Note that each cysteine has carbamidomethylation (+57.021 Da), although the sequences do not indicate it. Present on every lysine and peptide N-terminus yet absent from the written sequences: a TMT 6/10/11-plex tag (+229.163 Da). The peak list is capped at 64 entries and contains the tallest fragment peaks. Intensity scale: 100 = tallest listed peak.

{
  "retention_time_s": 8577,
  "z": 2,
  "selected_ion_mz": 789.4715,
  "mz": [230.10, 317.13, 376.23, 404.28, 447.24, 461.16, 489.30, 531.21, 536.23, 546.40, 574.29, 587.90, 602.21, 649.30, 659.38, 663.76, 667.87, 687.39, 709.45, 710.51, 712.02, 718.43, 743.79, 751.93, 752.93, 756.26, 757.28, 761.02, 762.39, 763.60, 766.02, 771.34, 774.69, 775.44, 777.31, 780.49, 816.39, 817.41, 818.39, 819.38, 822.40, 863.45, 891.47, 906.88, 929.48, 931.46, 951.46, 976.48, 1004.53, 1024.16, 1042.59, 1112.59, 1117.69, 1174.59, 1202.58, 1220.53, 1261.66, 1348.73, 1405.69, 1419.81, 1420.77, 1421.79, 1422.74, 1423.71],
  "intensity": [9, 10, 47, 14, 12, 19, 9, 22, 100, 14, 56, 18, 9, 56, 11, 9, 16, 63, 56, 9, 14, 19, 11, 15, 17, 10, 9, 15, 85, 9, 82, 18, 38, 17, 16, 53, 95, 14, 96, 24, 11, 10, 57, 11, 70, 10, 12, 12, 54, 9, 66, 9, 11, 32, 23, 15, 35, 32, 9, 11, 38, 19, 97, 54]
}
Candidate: SSGLLELICK (prob. 0.99)
Formula: C64[13C]8H126N14[15N]2O20S | Calculated mass: 1576.9264 Da | Mass error: +1.3 ppm | Share of listed intensity explained: 51% | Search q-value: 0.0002 | Protein: Calcium homeostasis modulator protein 5 (CALHM5, Q8N5C1) | Taxon: Homo sapiens | Measured neutral mass: 1576.928 Da
Peak labels:
317.13  b1
376.23  y1
404.28  b2
461.16  b3
536.23  y2
574.29  b4
587.90  y8^2+
649.30  y3
659.38  a5
687.39  b5
762.39  y4
780.49  precursor-H2O^2+
816.39  b6
817.41  b6 isotope
891.47  y5
929.48  b7
1004.53  y6
1042.59  b8
1117.69  y7
1174.59  y8
1202.58  b9
1261.66  y9

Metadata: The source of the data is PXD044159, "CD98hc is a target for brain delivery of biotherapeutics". Sample origin: Homo sapiens. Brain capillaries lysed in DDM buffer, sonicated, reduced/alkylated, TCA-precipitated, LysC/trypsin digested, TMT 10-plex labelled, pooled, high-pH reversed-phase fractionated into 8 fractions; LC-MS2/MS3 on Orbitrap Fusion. The digestion used trypsin. The spectra come from Orbitrap Fusion, and fragmentation was by CID. MS2 resolution: low (0.5 m/z tolerance).